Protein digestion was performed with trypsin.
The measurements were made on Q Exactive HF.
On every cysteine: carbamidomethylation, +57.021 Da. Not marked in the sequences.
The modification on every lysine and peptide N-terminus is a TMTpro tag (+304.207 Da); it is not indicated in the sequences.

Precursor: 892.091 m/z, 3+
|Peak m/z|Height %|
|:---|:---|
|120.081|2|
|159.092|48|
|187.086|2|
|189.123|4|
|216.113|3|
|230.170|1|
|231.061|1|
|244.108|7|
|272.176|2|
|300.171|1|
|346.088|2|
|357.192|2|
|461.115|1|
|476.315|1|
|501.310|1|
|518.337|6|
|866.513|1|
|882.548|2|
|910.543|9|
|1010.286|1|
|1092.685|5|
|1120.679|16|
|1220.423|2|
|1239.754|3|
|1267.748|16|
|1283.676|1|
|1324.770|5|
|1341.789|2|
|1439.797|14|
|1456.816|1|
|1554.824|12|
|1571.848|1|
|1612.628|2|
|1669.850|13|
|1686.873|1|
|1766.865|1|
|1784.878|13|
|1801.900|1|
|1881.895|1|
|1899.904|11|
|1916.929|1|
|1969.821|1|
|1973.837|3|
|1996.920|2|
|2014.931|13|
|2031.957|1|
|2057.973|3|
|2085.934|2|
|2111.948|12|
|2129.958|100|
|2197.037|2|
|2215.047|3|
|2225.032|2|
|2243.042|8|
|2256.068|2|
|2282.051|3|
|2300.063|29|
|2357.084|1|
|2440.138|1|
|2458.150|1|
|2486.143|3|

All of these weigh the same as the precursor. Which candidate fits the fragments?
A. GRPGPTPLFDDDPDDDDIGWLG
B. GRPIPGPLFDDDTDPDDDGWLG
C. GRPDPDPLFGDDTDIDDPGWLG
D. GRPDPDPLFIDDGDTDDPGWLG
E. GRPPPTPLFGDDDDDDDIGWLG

Final answer: E, GRPPPTPLFGDDDDDDDIGWLG.

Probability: 99%
What each peak is:
* 120.081 = immonium F
* 159.092 = immonium W
* 189.123 = y2
* 216.113 = int. GW-CO
* 231.061 = int. DD
* 244.108 = int. GW
* 272.176 = int. WL-CO
* 300.171 = int. WL
* 346.088 = int. DDD
* 357.192 = y3-H2O
* 461.115 = int. DDDD
* 501.310 = b2-NH3
* 518.337 = b2
* 882.548 = a6
* 910.543 = b6
* 1092.685 = a8
* 1120.679 = b8
* 1239.754 = a9
* 1267.748 = b9
* 1324.770 = b10
* 1439.797 = b11
* 1554.824 = b12
* 1669.850 = b13
* 1766.865 = b14-H2O
* 1784.878 = b14
* 1881.895 = b15-H2O
* 1899.904 = b15
* 1996.920 = b16-H2O
* 2014.931 = b16
* 2111.948 = b17-H2O
* 2129.958 = b17
* 2215.047 = a18
* 2225.032 = b18-H2O
* 2243.042 = b18
* 2282.051 = b19-H2O
* 2300.063 = b19
* 2458.150 = a20
* 2486.143 = b20